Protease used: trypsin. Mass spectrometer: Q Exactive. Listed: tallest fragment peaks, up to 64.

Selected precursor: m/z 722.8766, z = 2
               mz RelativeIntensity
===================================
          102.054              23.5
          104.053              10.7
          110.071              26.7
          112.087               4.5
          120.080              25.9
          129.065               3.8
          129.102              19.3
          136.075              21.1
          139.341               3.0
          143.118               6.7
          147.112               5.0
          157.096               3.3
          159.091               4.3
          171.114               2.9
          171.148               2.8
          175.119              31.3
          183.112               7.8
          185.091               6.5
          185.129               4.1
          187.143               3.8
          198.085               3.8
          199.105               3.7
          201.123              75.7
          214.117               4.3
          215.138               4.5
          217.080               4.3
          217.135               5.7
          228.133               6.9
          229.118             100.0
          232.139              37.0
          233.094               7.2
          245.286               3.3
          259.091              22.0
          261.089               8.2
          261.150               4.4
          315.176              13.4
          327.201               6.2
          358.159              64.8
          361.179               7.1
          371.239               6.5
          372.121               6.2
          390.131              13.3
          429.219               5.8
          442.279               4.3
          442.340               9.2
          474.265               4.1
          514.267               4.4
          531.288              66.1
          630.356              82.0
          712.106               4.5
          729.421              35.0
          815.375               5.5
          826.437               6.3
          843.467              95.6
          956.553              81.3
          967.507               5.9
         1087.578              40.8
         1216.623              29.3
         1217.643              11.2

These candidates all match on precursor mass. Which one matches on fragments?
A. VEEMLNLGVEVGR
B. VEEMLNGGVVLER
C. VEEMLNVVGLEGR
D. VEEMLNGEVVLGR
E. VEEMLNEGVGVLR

Chosen: C (VEEMLNVVGLEGR). Ion matches (b and y): 9 for A, 8 for B, 13 for C, 9 for D and 8 for E.

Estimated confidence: almost certain, 99%
Annotated peaks: y(1) 175.12; y(2) 232.14; y(3) 361.18; y(4) 474.27; y(5) 531.29; y(6) 630.36; y(7) 729.42; y(8) 843.47; y(9) 956.55; y(10) 1087.58; y(11) 1216.62; b(2) 229.12; b(3) 358.16; y(5)-17 514.27; y(8)-17 826.44; a(2) 201.12; int(VG-28) 129.10; int(GL-28) 143.12; int(VG) 157.10; int(GL) 171.11; int(NV) 214.12; int(LN) 228.13; int(EM-28) 233.09; int(EE) 259.09; int(EM) 261.09; int(LNV) 327.20; int(EEM-18) 372.12; int(EEM) 390.13; imm. E 102.05; imm. M 104.05; imm. R-17 112.09